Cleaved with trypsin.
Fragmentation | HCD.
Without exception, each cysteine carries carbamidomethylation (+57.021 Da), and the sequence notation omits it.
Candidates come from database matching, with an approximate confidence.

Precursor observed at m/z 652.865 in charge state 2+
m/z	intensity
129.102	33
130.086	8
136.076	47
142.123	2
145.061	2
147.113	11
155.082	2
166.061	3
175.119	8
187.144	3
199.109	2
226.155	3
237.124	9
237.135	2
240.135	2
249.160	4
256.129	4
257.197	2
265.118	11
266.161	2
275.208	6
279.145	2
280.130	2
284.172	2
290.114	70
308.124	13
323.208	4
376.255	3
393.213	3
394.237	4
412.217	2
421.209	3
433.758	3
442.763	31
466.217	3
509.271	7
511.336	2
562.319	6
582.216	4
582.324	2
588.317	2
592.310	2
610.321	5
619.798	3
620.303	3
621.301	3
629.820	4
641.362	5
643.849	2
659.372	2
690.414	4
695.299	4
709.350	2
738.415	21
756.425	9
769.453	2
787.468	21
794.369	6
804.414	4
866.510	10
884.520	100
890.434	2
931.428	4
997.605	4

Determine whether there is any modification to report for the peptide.
Yes, namely carbamylation on the N-terminus.

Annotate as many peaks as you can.
mz,ion
147.113,y1 +K
275.208,y2 +K
376.255,y3 +T
562.319,y5 +GE
690.414,y6 +K
787.468,y7 +P
394.237,y7²⁺
884.520,y8 +P
442.763,y8²⁺
997.605,y9 +I
145.061,b1 +(carb)-T
308.124,b2 +Y
421.209,b3 +I
129.102,y1-H2O
130.086,y1-NH3
257.197,y2-H2O
769.453,y7-H2O
866.510,y8-H2O
433.758,y8-H2O²⁺
290.114,b2-H2O
280.130,a2
393.213,a3
226.155,internal PK
323.208,internal PPK
412.217,internal PKGE
509.271,internal PPKGE
610.321,internal PPKGET
641.362,internal PKGETK
136.076,Y immonium

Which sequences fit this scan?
{"(carb)-TYIPPKGETKK": 0.99}